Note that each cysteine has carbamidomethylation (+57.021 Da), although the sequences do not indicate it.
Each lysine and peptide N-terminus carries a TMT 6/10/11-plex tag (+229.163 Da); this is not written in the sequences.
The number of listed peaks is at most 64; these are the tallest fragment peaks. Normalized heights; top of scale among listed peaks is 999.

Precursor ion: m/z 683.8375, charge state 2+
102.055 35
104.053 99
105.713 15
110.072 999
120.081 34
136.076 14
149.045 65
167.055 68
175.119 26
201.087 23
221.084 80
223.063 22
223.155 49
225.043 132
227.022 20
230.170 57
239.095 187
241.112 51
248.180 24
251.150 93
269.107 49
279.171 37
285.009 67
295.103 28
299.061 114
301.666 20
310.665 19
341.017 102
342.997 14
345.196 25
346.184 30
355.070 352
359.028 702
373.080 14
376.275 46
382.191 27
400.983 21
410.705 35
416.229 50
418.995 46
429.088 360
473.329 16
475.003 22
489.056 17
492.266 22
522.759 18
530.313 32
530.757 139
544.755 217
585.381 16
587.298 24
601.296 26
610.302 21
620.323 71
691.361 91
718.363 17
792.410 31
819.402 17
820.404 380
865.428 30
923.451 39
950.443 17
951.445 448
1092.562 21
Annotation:
imm(E): 102.055
imm(M): 104.053
imm(H): 110.072
imm(F): 120.081
int(AE): 201.087
int(HL-CO): 223.155
intact tag: 230.170
int(MH-CO): 241.112
int(HL): 251.150
int(MH): 269.107
y2: 279.171
b1: 345.196
int(MHL): 382.191
y3: 416.229
b2: 492.266
b7 2+: 544.755
b8 2+: 601.296
b3: 620.323
b4: 691.361
a5: 792.410
b5: 820.404
a6: 923.451
b6: 951.445
Sequence: DFQAEMHLF (near certain, 99%)
Mods: only the fixed ones
Molecular formula: C60[13C]4H92N13[15N]O17S
Precursor mass error: +1.0 ppm
Explained intensity: 49%
Order not shown by the fragments: none

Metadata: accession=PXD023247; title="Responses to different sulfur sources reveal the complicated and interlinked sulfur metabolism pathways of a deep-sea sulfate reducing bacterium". This sample is of Oceanidesulfovibrio marinus origin. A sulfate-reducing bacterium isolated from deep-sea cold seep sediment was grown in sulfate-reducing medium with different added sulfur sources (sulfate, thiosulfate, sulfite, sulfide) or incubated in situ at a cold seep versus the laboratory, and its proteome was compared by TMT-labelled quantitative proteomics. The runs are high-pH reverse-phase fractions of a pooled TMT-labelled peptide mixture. The sample: run type: fraction series; strain: CS1; material: cells. The digestion used trypsin. Acquired on Q Exactive Plus with HCD.